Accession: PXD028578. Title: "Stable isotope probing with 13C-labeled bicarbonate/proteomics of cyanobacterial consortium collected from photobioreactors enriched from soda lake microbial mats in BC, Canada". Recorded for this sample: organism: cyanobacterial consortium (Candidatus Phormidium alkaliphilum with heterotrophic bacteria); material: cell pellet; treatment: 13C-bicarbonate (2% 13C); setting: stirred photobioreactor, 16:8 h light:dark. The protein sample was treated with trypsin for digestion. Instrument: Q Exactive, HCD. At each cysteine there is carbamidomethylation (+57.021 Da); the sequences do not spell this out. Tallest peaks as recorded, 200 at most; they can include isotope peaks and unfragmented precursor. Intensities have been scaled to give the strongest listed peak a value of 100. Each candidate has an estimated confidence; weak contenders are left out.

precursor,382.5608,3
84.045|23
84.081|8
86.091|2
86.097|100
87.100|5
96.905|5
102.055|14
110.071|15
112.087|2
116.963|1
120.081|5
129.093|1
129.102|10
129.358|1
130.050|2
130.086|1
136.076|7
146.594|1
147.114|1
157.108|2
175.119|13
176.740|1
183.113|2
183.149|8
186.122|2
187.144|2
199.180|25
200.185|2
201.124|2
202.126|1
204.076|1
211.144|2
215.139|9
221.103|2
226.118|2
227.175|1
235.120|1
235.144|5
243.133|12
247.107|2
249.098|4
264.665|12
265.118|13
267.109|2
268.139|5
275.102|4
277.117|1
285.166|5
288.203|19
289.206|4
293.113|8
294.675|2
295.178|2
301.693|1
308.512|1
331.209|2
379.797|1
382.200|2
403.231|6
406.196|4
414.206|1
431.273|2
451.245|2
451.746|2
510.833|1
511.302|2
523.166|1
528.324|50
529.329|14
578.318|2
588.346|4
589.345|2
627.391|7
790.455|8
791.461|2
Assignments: 175.119 (y1 +R), 431.273 (y3 +QK), 528.324 (y4 +P), 264.665 (y4(2+)), 627.391 (y5 +V), 790.455 (y6 +Y), 227.175 (b2 +II), 157.108 (y1-18), 511.302 (y4-17), 451.245 (y7-18(2+)), 199.180 (a2), 215.139 (internal IE-28), 226.118 (internal PQ), 243.133 (internal IE), 265.118 (internal EY-28), 275.102 (internal EY-18), 293.113 (internal EY), 406.196 (internal IEY), 84.045 (imm. E-18), 84.081 (imm. K-17), 86.097 (imm. L/I), 102.055 (imm. E), 112.087 (imm. R-17), 136.076 (imm. Y), 87.100 (imm. L/I+i), 200.185 (a2+i), 529.329 (y4+i), 791.461 (y6+i)
Ranking:
1) IIEYVPQKR (confidence 0.99)
Molecular formula: C53H88N14O14
Precursor error: +0.1 ppm
Bond coverage: 6 of 8